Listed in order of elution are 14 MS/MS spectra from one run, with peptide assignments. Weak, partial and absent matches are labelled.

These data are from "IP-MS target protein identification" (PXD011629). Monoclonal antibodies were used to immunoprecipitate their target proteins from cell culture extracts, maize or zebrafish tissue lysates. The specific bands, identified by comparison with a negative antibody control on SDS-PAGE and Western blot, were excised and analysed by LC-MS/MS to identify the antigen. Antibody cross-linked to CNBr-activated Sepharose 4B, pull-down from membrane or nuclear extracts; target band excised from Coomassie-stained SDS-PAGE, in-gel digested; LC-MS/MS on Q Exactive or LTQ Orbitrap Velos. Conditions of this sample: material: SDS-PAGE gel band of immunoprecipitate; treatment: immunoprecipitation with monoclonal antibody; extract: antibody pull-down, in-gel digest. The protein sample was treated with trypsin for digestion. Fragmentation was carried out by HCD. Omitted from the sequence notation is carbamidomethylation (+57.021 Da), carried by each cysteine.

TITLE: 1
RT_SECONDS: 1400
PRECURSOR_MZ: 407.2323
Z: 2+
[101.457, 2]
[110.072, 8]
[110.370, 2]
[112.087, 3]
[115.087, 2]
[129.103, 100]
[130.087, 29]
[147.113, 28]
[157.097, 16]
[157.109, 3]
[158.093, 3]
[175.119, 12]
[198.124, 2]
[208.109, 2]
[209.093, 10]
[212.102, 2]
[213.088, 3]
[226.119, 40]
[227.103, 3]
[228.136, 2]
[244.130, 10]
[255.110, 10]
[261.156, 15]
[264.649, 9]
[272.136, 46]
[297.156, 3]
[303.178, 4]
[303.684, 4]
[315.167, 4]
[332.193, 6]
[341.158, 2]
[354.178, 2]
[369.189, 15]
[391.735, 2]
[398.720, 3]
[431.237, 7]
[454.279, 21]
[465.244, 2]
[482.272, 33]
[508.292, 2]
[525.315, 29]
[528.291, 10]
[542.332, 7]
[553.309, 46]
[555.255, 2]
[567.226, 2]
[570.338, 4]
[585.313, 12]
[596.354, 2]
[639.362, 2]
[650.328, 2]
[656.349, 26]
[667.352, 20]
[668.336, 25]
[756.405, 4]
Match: RDPLANK
Probability: 98%
Modified residues: none
Molecular formula: C34H60N12O11
Mass error: -0.5 ppm
Fragment annotation: 112.087 = immonium R-NH3 | 129.103 = y1-H2O+ | 130.087 = y1-NH3+ | 147.113 = y1+ | 213.088 = int. DP | 244.130 = y2-NH3+ | 255.110 = b2-NH3+ | 261.156 = y2+ | 272.136 = b2+ | 315.167 = y3-NH3+ | 332.193 = y3+ | 369.189 = b3+ | 398.720 = prec-NH3++ | 454.279 = a4+ | 465.244 = b4-NH3+ | 482.272 = b4+ | 525.315 = a5+ | 542.332 = y5+ | 553.309 = b5+ | 639.362 = a6+ | 650.328 = b6-NH3+ | 667.352 = b6+

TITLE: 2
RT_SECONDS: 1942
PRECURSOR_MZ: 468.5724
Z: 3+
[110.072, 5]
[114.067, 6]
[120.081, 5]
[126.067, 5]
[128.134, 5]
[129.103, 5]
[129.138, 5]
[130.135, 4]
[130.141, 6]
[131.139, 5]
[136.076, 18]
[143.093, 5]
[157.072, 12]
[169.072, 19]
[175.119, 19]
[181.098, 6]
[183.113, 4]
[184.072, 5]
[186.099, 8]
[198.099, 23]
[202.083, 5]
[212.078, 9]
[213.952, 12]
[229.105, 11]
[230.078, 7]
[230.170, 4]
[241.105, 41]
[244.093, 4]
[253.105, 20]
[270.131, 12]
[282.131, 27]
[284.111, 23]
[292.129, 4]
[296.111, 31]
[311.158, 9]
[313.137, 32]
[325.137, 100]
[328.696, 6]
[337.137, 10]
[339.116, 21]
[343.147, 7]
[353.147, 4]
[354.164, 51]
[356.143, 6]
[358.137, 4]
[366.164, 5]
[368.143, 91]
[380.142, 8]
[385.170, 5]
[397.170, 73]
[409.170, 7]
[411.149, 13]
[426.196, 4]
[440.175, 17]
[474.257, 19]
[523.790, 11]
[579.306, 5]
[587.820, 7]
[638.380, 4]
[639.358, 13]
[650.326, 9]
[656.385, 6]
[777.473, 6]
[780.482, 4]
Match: NDQVYQPLRDR
Probability: 99%
Modified residues: none
Molecular formula: C59H94N20O20
Mass error: +0.0 ppm
Fragment annotation: 136.076 = immonium Y | 175.119 = y1+ | 202.083 = a2+ | 230.078 = b2+ | 328.696 = y5++ | 358.137 = b3+ | 440.175 = b4-NH3+ | 474.257 = y7++ | 523.790 = y8++ | 579.306 = y9-NH3++ | 587.820 = y9++ | 638.380 = y5-H2O+ | 639.358 = y5-NH3+ | 656.385 = y5+

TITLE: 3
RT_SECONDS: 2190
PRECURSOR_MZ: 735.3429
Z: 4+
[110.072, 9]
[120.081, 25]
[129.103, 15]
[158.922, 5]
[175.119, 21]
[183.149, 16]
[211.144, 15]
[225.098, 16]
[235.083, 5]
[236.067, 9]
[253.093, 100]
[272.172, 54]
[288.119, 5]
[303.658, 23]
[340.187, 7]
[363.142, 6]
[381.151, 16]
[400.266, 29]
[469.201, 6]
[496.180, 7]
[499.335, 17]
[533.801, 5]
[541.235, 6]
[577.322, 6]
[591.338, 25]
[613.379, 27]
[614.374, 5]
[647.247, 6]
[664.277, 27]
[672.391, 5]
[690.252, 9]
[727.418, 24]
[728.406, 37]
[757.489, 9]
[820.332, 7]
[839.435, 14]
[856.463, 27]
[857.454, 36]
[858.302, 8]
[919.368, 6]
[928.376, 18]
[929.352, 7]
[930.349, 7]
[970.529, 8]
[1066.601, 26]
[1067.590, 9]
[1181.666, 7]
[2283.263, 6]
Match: no confident match

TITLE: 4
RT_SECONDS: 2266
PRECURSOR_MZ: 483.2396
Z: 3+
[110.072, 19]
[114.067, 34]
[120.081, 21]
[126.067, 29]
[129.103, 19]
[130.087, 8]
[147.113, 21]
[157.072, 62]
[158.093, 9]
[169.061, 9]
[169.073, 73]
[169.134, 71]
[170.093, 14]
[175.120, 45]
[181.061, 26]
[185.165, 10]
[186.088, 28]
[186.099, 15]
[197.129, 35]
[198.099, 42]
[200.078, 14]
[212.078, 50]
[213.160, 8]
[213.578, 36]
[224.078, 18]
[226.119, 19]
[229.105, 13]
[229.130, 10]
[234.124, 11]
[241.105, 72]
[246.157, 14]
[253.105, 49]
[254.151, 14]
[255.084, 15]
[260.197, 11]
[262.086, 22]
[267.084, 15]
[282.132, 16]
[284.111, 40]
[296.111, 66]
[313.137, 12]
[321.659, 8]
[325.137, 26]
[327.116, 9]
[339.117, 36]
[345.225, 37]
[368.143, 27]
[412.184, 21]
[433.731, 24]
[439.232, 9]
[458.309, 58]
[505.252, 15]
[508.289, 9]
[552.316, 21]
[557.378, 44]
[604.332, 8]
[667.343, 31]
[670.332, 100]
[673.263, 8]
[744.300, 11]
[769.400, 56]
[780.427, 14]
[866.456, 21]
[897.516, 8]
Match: NM[Oxidation]PQADAM[Oxidation]VLVAR
Probability: 99%
Modified residues: oxidation on M2 and oxidation on M8
Molecular formula: C59H102N18O20S2
Mass error: +0.7 ppm
Fragment annotation: 158.093 = y1-NH3+ | 175.120 = y1+ | 229.130 = y2-NH3+ | 246.157 = y2+ | 262.086 = b2+ | 345.225 = y3+ | 458.309 = y4+ | 557.378 = y5+ | 673.263 = b6+ | 744.300 = b7+ | 897.516 = y9-CH4SO+

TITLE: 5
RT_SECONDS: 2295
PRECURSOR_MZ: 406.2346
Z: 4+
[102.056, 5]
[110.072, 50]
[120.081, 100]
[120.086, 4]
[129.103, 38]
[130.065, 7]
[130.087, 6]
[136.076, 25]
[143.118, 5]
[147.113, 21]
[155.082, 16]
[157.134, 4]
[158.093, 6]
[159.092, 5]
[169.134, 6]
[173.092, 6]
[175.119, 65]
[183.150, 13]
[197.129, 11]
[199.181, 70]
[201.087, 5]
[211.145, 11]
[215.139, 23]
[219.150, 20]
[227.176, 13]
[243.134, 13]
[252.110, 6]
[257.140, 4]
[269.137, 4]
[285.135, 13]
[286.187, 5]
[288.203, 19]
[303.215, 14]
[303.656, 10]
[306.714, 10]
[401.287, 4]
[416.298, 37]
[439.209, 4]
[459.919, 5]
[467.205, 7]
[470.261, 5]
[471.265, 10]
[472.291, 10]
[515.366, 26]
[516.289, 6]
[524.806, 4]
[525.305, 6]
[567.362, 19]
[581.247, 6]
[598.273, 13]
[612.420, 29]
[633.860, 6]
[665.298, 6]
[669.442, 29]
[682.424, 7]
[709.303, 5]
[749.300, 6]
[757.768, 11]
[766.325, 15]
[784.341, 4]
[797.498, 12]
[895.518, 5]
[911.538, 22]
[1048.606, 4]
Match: LLEAFHNQGPVIKR
Probability: 99%
Modified residues: none
Molecular formula: C74H120N22O19
Mass error: -0.4 ppm
Fragment annotation: 102.056 = immonium E | 110.072 = immonium H | 120.081 = immonium F | 155.082 = int. GP | 158.093 = y1-NH3+ | 169.134 = int. PV-CO | 173.092 = int. EA-CO | 175.119 = y1+ | 197.129 = int. PV | 199.181 = a2+ | 201.087 = int. EA | 215.139 = int. LE-CO | 227.176 = b2+ | 243.134 = int. LE | 252.110 = int. HN | 257.140 = int. FH-CO | 285.135 = int. FH | 286.187 = y2-NH3+ | 303.215 = y2+ | 306.714 = y5++ | 416.298 = y3+ | 515.366 = y4+ | 516.289 = y9-NH3++ | 524.806 = y9++ | 612.420 = y5+ | 633.860 = y11++ | 669.442 = y6+ | 797.498 = y7+ | 911.538 = y8+ | 1048.606 = y9+

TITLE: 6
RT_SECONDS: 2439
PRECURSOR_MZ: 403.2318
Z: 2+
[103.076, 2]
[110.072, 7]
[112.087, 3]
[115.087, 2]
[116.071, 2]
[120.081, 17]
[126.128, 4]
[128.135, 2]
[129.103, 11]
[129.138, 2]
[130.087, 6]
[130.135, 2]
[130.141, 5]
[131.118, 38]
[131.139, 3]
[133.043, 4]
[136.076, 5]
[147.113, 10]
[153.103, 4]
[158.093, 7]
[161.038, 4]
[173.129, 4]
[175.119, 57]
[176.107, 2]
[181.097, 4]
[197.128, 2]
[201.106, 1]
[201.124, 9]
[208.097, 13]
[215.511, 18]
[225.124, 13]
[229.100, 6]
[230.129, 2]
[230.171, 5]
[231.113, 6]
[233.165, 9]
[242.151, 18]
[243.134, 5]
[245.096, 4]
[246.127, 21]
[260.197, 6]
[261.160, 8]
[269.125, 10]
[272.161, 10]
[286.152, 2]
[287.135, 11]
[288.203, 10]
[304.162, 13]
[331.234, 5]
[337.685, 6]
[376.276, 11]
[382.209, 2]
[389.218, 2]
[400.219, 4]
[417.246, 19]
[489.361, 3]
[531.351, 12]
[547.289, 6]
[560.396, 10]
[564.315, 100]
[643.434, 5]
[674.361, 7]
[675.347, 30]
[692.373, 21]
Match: GIAFIER
Probability: 50%
Close rivals: LAGFELR, 10%
Fragment annotation, assuming the first: 112.087 = immonium R-NH3 | 120.081 = immonium F | 153.103 = b2-H2O+ | 158.093 = y1-NH3+ | 175.119 = y1+ | 242.151 = b3+ | 286.152 = y2-H2O+ | 287.135 = y2-NH3+ | 304.162 = y2+ | 389.218 = b4+ | 400.219 = y3-NH3+ | 417.246 = y3+ | 547.289 = y4-NH3+ | 564.315 = y4+

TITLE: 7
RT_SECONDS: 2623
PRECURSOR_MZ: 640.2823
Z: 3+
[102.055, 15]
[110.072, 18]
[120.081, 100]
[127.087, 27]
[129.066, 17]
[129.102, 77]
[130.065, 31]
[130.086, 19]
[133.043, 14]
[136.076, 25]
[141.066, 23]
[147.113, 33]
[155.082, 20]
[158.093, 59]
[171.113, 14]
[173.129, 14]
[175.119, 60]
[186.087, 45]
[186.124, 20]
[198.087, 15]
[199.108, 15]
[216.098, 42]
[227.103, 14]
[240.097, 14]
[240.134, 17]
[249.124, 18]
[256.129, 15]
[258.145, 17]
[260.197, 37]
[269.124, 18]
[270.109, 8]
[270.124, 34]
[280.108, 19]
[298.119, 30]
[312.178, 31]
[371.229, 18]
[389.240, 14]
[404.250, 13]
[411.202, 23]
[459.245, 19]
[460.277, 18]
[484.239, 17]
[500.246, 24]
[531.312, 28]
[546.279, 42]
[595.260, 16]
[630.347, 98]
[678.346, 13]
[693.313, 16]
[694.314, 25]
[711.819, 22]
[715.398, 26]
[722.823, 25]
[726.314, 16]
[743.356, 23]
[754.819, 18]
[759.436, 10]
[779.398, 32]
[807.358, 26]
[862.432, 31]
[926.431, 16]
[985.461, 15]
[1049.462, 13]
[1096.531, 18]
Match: [Gln->pyro-Glu]-QWIGPTGM[Oxidation]NQNM[Oxidation]SFHR
Probability: 99%
Modified residues: cyclisation to pyroglutamate on the N-terminus, oxidation on M8 and oxidation on M12
Molecular formula: C82H119N25O25S2
Mass error: +0.0 ppm
Fragment annotation: 110.072 = immonium H | 120.081 = immonium F | 158.093 = y1-NH3+ | 175.119 = y1+ | 256.129 = int. GPT | 270.124 = a2+ | 280.108 = b2-H2O+ | 298.119 = b2+ | 312.178 = y2+ | 411.202 = b3+ | 459.245 = y3+ | 546.279 = y4+ | 693.313 = y5+ | 694.314 = y12-CH4SO++ | 722.823 = y13-CH4SO++ | 726.314 = y12++ | 743.356 = y6-CH4SO+ | 754.819 = y13++ | 807.358 = y6+ | 985.461 = y8-CH4SO+ | 1049.462 = y8+
Likely interfering peptide: NATNVEQSFM[Oxidation]TM[Oxidation]AAEIK, 3+, precursor 639.63. Ions: 147.113 = y1+ | 186.087 = b2+ | 260.197 = y2+ | 389.240 = y3+ | 460.277 = y4+ | 500.246 = b5+ | 531.312 = y5+ | 678.346 = y6+ | 779.398 = y7+ | 926.431 = y8+

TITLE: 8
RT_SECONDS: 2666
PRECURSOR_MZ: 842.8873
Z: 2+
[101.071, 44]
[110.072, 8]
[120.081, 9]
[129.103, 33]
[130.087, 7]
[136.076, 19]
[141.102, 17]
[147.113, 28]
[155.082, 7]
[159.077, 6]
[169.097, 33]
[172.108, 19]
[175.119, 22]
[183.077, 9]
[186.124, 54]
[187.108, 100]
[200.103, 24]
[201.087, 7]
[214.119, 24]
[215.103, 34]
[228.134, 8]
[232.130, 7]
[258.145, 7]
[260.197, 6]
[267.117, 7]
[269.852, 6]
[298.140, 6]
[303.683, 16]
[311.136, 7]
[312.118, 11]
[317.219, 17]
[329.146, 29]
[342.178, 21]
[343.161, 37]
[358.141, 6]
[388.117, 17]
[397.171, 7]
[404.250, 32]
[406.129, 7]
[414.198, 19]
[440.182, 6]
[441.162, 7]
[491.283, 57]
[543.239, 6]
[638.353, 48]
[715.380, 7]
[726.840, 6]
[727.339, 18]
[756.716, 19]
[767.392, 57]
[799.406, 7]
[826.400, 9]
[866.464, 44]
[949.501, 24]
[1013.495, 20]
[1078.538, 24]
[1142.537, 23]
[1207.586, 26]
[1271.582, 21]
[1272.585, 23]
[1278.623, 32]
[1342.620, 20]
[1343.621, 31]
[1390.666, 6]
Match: unknown
Seems to contain ions of: NVQAEEM[Oxidation]VEFSSGLK, 2+, precursor 842.40. Ions: 147.113 = y1+ | 214.119 = b2+ | 260.197 = y2+ | 317.219 = y3+ | 342.178 = b3+ | 404.250 = y4+ | 491.283 = y5+ | 638.353 = y6+ | 767.392 = y7+ | 866.464 = y8+ | 1013.495 = y9+ | 1142.537 = y10+ | 1271.582 = y11+ | 1342.620 = y12+

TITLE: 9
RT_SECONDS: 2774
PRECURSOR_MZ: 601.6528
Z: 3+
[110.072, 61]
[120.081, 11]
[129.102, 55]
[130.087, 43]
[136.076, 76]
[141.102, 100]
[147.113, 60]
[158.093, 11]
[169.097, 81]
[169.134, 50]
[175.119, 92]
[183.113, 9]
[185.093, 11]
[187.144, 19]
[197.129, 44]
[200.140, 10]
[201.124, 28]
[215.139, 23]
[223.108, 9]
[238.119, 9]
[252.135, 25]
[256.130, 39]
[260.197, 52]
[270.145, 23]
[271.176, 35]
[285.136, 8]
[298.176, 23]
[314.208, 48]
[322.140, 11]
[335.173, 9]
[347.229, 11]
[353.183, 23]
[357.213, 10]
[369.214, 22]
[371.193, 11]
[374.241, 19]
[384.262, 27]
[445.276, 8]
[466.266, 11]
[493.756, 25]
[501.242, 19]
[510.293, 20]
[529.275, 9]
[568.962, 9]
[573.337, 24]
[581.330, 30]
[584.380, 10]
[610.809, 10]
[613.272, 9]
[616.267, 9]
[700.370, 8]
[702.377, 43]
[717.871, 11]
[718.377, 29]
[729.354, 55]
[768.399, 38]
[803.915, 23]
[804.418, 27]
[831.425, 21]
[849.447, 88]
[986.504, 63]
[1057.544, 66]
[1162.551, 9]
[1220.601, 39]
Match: VPATTLYAHFEQANIK
Probability: 99%
Modified residues: none
Molecular formula: C83H127N21O24
Mass error: +0.2 ppm
Fragment annotation: 110.072 = immonium H | 120.081 = immonium F | 129.102 = y1-H2O+ | 130.087 = y1-NH3+ | 136.076 = immonium Y | 141.102 = int. PA-CO | 147.113 = y1+ | 169.097 = int. PA | 169.134 = a2+ | 187.144 = int. TL-CO | 197.129 = b2+ | 215.139 = int. TL | 252.135 = int. PAT-H2O | 260.197 = y2+ | 270.145 = int. PAT | 285.136 = int. HF | 357.213 = y3-NH3+ | 369.214 = b4+ | 371.193 = int. PATT | 374.241 = y3+ | 445.276 = y4+ | 493.756 = y8++ | 529.275 = y9++ | 573.337 = y5+ | 610.809 = y10++ | 702.377 = y6+ | 717.871 = y12++ | 768.399 = y13++ | 803.915 = y14++ | 804.418 = y14++ M+1 | 849.447 = y7+ | 986.504 = y8+ | 1057.544 = y9+ | 1220.601 = y10+

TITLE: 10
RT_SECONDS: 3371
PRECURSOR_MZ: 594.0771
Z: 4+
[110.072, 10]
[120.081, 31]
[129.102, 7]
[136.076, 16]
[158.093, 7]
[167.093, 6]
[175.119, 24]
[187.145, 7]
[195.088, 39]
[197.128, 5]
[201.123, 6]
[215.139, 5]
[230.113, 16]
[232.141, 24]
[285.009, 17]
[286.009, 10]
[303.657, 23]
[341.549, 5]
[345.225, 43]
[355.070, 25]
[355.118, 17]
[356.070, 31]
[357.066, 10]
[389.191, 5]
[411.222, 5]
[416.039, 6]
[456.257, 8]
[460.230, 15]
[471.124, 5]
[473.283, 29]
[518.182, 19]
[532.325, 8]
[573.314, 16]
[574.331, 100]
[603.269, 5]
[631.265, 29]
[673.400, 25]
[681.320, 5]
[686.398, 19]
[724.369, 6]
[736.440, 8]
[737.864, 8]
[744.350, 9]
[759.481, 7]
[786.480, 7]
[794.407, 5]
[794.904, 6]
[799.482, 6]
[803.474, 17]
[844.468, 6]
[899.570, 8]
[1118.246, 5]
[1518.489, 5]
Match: GHCYLLSAPGPHALLLVTQLGR
Probability: 99%
Modified residues: only the fixed ones
Molecular formula: C107H173N31O28S
Mass error: +0.2 ppm
Fragment annotation: 110.072 = immonium H | 136.076 = immonium Y | 158.093 = y1-NH3+ | 167.093 = a2+ | 175.119 = y1+ | 195.088 = b2+ | 201.123 = int. LS | 230.113 = int. TQ | 232.141 = y2+ | 345.225 = y3+ | 355.118 = b3+ | 389.191 = int. PGPH | 456.257 = y4-NH3+ | 460.230 = int. PGPHA | 473.283 = y4+ | 518.182 = b4+ | 532.325 = int. PHALL | 573.314 = int. PGPHAL | 574.331 = y5+ | 603.269 = a5+ | 631.265 = b5+ | 673.400 = y6+ | 681.320 = b13++ | 736.440 = y14++ | 737.864 = b14++ | 744.350 = b6+ | 786.480 = y7+ | 794.407 = b15++ | 794.904 = b15++ M+1 | 899.570 = y8+

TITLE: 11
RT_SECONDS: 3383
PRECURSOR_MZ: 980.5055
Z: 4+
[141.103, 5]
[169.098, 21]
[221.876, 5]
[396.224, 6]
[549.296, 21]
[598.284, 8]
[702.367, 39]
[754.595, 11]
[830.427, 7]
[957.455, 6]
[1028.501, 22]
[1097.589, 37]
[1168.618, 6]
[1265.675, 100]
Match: unidentified

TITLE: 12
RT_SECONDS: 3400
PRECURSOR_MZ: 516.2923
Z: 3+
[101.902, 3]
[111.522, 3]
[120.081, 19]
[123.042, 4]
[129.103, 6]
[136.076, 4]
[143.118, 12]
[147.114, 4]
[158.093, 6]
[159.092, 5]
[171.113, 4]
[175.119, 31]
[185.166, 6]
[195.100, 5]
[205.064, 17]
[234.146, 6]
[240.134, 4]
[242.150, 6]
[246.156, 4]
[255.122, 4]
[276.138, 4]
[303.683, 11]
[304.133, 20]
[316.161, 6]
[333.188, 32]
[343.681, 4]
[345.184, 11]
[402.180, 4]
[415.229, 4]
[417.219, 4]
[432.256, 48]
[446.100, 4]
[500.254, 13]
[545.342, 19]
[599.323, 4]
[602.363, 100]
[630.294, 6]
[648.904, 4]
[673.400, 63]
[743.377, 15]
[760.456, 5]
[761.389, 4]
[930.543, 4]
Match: M[Oxidation]GVITVSGLAGLVSAR
Probability: 99%
Modified residues: oxidation on M1
Molecular formula: C66H119N19O21S
Mass error: +0.1 ppm
Fragment annotation: 143.118 = int. GL-CO | 158.093 = y1-NH3+ | 171.113 = int. GL | 175.119 = y1+ | 205.064 = b2+ | 240.134 = b3-CH4SO+ | 242.150 = int. GLA | 246.156 = y2+ | 276.138 = a3+ | 304.133 = b3+ | 316.161 = y3-NH3+ | 333.188 = y3+ | 415.229 = y4-NH3+ | 417.219 = b4+ | 432.256 = y4+ | 500.254 = b5-H2O+ | 545.342 = y5+ | 599.323 = b6-H2O+ | 602.363 = y6+ | 673.400 = y7+ | 743.377 = b8-H2O+ | 761.389 = b8+ | 930.543 = y10+

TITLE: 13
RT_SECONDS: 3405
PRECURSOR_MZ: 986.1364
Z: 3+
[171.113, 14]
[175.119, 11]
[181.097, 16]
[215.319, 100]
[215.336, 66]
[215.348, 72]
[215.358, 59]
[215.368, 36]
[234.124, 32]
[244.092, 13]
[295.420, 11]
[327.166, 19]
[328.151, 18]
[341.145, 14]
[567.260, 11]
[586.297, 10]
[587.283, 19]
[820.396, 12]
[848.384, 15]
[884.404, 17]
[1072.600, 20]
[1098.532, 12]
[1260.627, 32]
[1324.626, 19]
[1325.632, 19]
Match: none found

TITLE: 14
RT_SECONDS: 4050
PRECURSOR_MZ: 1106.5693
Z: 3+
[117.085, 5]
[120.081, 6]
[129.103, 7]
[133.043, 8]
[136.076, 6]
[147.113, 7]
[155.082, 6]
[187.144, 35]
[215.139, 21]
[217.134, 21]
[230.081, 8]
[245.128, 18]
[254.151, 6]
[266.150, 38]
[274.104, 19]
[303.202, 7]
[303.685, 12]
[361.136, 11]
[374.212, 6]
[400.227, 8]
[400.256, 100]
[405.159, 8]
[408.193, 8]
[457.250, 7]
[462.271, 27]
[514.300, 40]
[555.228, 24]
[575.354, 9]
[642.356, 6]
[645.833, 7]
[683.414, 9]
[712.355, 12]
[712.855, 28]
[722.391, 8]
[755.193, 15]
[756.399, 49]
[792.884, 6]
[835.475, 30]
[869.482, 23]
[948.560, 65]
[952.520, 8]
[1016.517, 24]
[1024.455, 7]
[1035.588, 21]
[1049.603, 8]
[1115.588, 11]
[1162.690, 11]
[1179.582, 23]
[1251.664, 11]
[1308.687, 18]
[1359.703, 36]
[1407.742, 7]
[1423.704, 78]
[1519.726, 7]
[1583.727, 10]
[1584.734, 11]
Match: TLPPAPVLM[Oxidation]LLSTDGVLCPFYM[Oxidation]INQNPGVK
Probability: 90%
Modified residues: oxidation on M9 and oxidation on M22
Molecular formula: C150H241N35O43S3
Mass error: -1.5 ppm
Fragment annotation: 120.081 = immonium F | 129.103 = y1-H2O+ | 133.043 = immonium C(cam) | 136.076 = immonium Y | 147.113 = y1+ | 155.082 = int. PG | 187.144 = a2+ | 215.139 = b2+ | 217.134 = int. PF-CO | 245.128 = int. PF | 254.151 = int. PGV | 266.150 = int. PPA | 274.104 = int. TDG | 303.202 = y3+ | 361.136 = int. STDG | 374.212 = int. LM[Oxidation]L | 400.256 = y4+ | 405.159 = int. CPF | 408.193 = int. PFY | 457.250 = int. PVLM[Oxidation] | 462.271 = b5-H2O+ | 514.300 = y5+ | 555.228 = int. PFYM[Oxidation] | 575.354 = int. PPAPVL | 642.356 = y6+ | 683.414 = int. PVLM[Oxidation]LL | 712.355 = y12++ | 756.399 = y7+ | 869.482 = y8+ | 952.520 = y9-CH4SO+ | 1016.517 = y9+ | 1049.603 = b10+ | 1115.588 = y10-CH4SO+ | 1162.690 = b11+ | 1179.582 = y10+ | 1359.703 = y12-CH4SO+ | 1423.704 = y12+ | 1519.726 = y13-CH4SO+ | 1583.727 = y13+ | 1584.734 = y13+ M+1